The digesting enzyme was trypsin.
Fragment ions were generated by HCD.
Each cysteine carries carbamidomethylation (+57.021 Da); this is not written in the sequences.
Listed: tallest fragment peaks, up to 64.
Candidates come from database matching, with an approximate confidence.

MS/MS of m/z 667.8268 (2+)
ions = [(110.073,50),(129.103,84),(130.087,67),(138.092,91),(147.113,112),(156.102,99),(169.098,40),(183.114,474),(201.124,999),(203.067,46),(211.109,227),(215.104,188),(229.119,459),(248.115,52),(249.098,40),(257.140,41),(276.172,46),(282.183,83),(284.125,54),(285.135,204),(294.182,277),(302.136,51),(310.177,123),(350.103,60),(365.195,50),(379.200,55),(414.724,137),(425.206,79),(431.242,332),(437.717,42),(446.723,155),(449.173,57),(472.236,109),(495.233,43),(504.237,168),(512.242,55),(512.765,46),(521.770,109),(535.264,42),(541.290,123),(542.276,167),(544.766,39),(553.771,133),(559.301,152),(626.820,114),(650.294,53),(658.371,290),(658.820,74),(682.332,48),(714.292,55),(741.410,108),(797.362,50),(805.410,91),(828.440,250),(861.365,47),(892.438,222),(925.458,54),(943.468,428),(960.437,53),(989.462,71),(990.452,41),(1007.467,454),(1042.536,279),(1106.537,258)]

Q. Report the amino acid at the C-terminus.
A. That is lysine (K).

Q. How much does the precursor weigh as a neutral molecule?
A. Evaluating 2 × (m/z − 1.00728) gives 1333.639 Da.

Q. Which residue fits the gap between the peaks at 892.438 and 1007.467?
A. Gap: 115.029 | Match: aspartate (D) | Residue mass: 115.027

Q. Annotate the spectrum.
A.
147.113 → y_1
294.182 → y_2
431.242 → y_3
559.301 → y_4
658.371 → y_5
805.410 → y_6
892.438 → y_7
446.723 → y_7 2+
1007.467 → y_8
504.237 → y_8 2+
1106.537 → y_9
553.771 → y_9 2+
229.119 → b_2
129.103 → y_1-H2O
130.087 → y_1-NH3
276.172 → y_2-H2O
541.290 → y_4-H2O
542.276 → y_4-NH3
741.410 → y_6-CH4SO
828.440 → y_7-CH4SO
414.724 → y_7-CH4SO 2+
437.717 → y_7-H2O 2+
943.468 → y_8-CH4SO
989.462 → y_8-H2O
472.236 → y_8-CH4SO 2+
495.233 → y_8-H2O 2+
1042.536 → y_9-CH4SO
521.770 → y_9-CH4SO 2+
544.766 → y_9-H2O 2+
211.109 → b_2-H2O
310.177 → b_3-H2O
425.206 → b_4-H2O
512.242 → b_5-H2O
201.124 → a_2
658.820 → parent-H2O 2+
203.067 → internal-DS
215.104 → internal-VD
257.140 → internal-HF-CO
284.125 → internal-VDS-H2O
285.135 → internal-HF
302.136 → internal-VDS
350.103 → internal-DSM(ox)
365.195 → internal-VQH
449.173 → internal-VDSM(ox)
110.073 → imm(H)

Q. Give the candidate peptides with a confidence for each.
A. EVVDSM(ox)VQHFK
Conf.: firm

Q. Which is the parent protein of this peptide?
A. Protein argonaute-3 (AGO3, Q9H9G7), residues 65 to 75.